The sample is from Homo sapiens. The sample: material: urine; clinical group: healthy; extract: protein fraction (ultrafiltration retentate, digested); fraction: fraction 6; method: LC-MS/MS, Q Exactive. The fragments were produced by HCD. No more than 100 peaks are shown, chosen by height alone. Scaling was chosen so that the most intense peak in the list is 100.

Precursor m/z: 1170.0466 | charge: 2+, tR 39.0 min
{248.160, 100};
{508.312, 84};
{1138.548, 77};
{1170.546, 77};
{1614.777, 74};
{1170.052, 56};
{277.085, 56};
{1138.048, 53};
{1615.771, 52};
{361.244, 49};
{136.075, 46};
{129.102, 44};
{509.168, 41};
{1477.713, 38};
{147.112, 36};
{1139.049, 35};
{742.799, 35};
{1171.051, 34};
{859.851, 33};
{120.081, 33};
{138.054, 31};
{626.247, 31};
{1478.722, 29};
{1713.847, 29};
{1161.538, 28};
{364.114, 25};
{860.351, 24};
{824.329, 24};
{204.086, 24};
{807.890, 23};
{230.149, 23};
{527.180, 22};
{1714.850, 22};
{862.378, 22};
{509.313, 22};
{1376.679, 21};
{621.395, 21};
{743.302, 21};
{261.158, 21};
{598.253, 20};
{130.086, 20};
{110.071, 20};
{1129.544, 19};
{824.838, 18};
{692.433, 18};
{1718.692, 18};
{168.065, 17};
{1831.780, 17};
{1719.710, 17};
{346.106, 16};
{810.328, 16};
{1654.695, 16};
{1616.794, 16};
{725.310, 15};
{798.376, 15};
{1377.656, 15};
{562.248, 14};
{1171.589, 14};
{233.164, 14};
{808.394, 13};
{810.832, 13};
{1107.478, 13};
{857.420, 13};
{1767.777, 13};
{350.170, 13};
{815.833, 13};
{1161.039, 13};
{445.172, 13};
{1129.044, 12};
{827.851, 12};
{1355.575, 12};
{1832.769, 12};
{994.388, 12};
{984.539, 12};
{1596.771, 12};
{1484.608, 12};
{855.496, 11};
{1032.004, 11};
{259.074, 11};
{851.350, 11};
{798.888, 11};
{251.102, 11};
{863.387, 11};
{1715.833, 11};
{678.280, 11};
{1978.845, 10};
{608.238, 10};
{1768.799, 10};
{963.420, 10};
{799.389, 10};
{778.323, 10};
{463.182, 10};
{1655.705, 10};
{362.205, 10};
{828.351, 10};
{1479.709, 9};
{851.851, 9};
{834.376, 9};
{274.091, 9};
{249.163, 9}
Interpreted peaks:
110.071  immonium H
120.081  immonium F
129.102  y1-H2O
130.086  y1-NH3
136.075  immonium Y
147.112  y1
230.149  y2-H2O
233.164  internal IF-CO
248.160  y2
249.163  y2 isotope
251.102  internal SY
259.074  b2-H2O
261.158  internal IF
277.085  b2
346.106  b3-H2O
350.170  internal SYV
361.244  y3
362.205  internal YVV
364.114  b3
463.182  b4-CH4SO
508.312  y4
509.168  b4-H2O
509.313  y4 isotope
527.180  b4
562.248  b5-CH4SO
598.253  a5
608.238  b5-H2O
621.395  y5
626.247  b5
678.280  b11++
692.433  y6
725.310  b6
742.799  b12++
743.302  b12++ isotope
798.376  b7-CH4SO
798.888  y13-H2O++
799.389  y13-H2O++ isotope
807.890  y13++
808.394  y13++ isotope
824.329  b13++
824.838  b13++ isotope
834.376  a7
855.496  y7
857.420  y14++
859.851  b14++
860.351  b14++ isotope
862.378  b7
863.387  b7 isotope
963.420  b8
984.539  y8
1032.004  y17++
1138.048  precursor-CH4SO++
1138.548  precursor-CH4SO++ isotope
1139.049  precursor-CH4SO++ 2nd isotope
1161.039  precursor-H2O++
1161.538  precursor-NH3++
1170.052  precursor++
1170.546  precursor++ isotope
1171.051  precursor++ 2nd isotope
1376.679  y11
1477.713  y12
1478.722  y12 isotope
1484.608  b12
1596.771  y13-H2O
1614.777  y13
1615.771  y13 isotope
1654.695  b14-CH4SO
1655.705  b14-CH4SO isotope
1713.847  y14
1714.850  y14 isotope
1718.692  b14
1719.710  b14 isotope
1767.777  b15-CH4SO
1831.780  b15
1832.769  b15 isotope
1978.845  b16
Best candidate: M[Oxidation]ESYVVHTNYDEYAIFLTK, confident, 99%
Theoretical neutral mass: 2338.0828 Da; Error: -1.8 ppm; Protein match: Protein AMBP (AMBP, P02760); Taxon: Homo sapiens